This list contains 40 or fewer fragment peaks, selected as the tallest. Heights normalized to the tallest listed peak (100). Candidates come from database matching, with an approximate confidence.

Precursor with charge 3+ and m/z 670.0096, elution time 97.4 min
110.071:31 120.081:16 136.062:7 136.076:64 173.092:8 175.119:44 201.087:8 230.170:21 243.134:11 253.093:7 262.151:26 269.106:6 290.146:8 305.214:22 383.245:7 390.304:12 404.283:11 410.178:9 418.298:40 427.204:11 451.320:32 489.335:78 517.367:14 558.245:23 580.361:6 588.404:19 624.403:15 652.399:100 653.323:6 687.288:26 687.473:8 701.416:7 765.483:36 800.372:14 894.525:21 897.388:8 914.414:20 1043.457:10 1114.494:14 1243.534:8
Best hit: (+304.21)-IAYLEAENLEMHDR [99%]
PTMs: a TMTpro tag on the N-terminus
Chemical formula: C81[13C]7H139N21[15N]2O28S
Error: +0.7 ppm
Matched intensity: 78%
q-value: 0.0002
Species: Homo sapiens
Observed mass: 2007.007 Da
What each peak is:
- 175.119: y1
- 290.146: y2
- 427.204: y3
- 558.245: y4
- 687.288: y5
- 800.372: y6
- 914.414: y7
- 1043.457: y8
- 1114.494: y9
- 1243.534: y10
- 418.298: b1
- 489.335: b2
- 652.399: b3
- 765.483: b4
- 894.525: b5
- 410.178: y3-NH3
- 897.388: y7-NH3
- 390.304: a1
- 624.403: a3
- 173.092: internal EA-CO
- 201.087: internal EA
- 243.134: internal LE
- 253.093: internal HD
- 269.106: internal MH
- 110.071: imm(H)
- 136.076: imm(Y)
- 305.214: whole tag

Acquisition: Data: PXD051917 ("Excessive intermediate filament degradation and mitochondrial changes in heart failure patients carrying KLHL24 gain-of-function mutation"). Sample: Homo sapiens. Peptides were produced with trypsin as the protease. MS/MS on Orbitrap Exploris 480, fragmentation by HCD.